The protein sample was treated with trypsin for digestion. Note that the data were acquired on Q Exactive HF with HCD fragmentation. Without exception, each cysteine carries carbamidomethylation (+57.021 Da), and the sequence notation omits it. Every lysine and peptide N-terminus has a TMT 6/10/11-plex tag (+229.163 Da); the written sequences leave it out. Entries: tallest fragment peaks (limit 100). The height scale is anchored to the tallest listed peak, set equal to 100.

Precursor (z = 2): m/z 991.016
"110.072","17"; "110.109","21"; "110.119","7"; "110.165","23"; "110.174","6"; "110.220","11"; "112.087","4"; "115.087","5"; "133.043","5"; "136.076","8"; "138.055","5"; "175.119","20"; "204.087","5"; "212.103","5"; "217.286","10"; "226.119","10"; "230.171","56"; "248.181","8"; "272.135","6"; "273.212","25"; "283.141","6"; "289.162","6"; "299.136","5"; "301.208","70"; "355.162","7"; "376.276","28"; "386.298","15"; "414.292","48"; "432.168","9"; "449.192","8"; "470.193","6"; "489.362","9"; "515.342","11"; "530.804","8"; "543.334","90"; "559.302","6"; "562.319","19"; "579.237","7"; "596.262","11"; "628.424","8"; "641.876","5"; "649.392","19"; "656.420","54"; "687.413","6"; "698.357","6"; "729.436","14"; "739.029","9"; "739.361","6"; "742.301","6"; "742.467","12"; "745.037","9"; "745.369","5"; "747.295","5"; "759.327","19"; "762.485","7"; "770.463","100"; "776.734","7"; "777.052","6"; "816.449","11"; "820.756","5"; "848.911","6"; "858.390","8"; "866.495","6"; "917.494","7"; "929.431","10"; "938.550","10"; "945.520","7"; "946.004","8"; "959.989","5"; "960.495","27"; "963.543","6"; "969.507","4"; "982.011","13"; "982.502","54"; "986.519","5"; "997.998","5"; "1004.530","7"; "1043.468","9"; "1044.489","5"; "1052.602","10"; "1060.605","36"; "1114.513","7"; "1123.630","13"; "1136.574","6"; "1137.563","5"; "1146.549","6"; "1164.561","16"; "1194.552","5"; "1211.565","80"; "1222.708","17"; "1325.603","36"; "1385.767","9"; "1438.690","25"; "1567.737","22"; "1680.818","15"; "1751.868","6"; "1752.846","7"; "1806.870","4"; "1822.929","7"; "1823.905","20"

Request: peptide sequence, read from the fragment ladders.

Precursor neutral mass is 1980.017 Da (m/z 991.016, charge state 2+).

For the y series, read from the C-terminus and start from water plus a proton (19.018):
y1 175.119: +156.101 = R
y2 289.162: +114.043 = N
y3 449.192: +160.030 = C(+57.02)
y4 596.262: +147.070 = F
y5 759.327: +163.065 = Y
y6 858.390: +99.063 = V
y7 929.431: +71.041 = A
y8 1043.468: +114.037 = N
y9 1114.513: +71.045 = A
y10 1211.565: +97.052 = P
y11 1325.603: +114.038 = N
y12 1438.690: +113.087 = L/I
y13 1567.737: +129.047 = E
y14 1680.818: +113.081 = L/I
MH+ - last y ion: 300.21 = A with the terminal +229.16

Reading the b ions from the N-terminus, with a proton (1.007) as the start:
b1 301.208: +300.201 = A with the terminal +229.16
b2 414.292: +113.084 = L/I
b3 543.334: +129.042 = E
b4 656.420: +113.086 = L/I
b5 770.463: +114.043 = N
b7 938.550: +168.087 = perhaps A + P (order unknown)
b8 1052.602: +114.052 = N
b9 1123.630: +71.028 = A
b10 1222.708: +99.078 = V
b11 1385.767: +163.059 = Y

Spectrum assigned to AIELNPANAVYFCNR (calc. 1980.009 Da). Note that the steps do not separate L from I.

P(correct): 99%
Fragment matches:
- 112.09: immonium R-17
- 133.04: immonium C(cam)
- 136.08: immonium Y
- 175.12: y1
- 212.10: internal-NP
- 230.17: cleaved tag
- 272.14: y2-17
- 273.21: a1
- 283.14: internal-NPA
- 289.16: y2
- 301.21: b1
- 386.30: a2
- 414.29: b2
- 432.17: y3-17
- 449.19: y3
- 515.34: a3
- 543.33: b3
- 579.24: y4-17
- 596.26: y4
- 628.42: a4
- 656.42: b4
- 742.30: y5-17
- 742.47: a5
- 759.33: y5
- 770.46: b5
- 858.39: y6
- 929.43: y7
- 938.55: b7
- 982.01: prec-18^2
- 982.50: prec-17^2
- 1043.47: y8
- 1052.60: b8
- 1114.51: y9
- 1123.63: b9
- 1211.57: y10
- 1222.71: b10
- 1325.60: y11
- 1385.77: b11
- 1438.69: y12
- 1567.74: y13
- 1680.82: y14